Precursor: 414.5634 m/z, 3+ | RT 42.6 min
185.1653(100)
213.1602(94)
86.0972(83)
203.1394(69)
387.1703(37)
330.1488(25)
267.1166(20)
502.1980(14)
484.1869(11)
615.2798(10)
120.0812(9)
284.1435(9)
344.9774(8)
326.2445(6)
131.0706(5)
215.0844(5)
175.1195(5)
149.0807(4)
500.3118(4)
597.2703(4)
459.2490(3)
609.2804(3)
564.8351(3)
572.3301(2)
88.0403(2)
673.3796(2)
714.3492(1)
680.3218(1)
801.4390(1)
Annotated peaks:
- immonium L/I, 86.0972
- immonium F, 120.0812
- y1, 175.1195
- y3, 459.2490
- y4, 572.3301
- y5, 673.3796
- y6, 801.4390
Best candidate: NLVNQTIFHR
Reliability: high, 99%
Other candidates: none found
Mods: none; Calculated monoisotopic mass: 1240.6677 Da; Matched intensity: 19%; Bond coverage: 5 of 9; Protein match: Haloacid dehalogenase-like hydrolase, putative (PF3D7_1226300, Q8I5F4); Taxon: Plasmodium falciparum; Neutral mass: 1240.668 Da

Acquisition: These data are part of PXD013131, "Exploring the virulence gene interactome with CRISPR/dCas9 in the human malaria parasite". Species: Plasmodium falciparum 3D7. Experimental condition: strain: 3D7. The proteins were cleaved with trypsin. Run on Q Exactive HF-X, fragmented with HCD.